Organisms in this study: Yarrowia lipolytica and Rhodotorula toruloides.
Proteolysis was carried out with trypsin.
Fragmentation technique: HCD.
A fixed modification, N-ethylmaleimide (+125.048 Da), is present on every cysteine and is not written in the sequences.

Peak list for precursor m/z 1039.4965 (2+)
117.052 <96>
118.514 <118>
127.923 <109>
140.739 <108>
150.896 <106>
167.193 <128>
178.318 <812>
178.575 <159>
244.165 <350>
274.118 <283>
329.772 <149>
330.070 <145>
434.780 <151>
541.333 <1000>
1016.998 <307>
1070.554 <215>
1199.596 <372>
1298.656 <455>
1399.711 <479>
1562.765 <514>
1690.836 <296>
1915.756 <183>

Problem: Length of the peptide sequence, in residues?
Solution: Length: 18 residues.

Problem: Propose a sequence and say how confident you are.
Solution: SWNGAYTVECSTIPSLPK (near certain)

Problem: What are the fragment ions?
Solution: 244.165 is y2, 274.118 is b2, 541.333 is y5, 1070.554 is y9, 1199.596 is y10, 1298.656 is y11, 1399.711 is y12, 1562.765 is y13, 1690.836 is y15

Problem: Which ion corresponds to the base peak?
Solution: m/z 541.333 = y5; the last 5 residues (PSLPK), charge 1+.

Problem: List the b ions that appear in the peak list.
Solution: b2.

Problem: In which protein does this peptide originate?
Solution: Aspartyl proteinase (AAT19DRAFT_9950, A0A2T0A1H4, Rhodotorula toruloides), residues 327 to 344.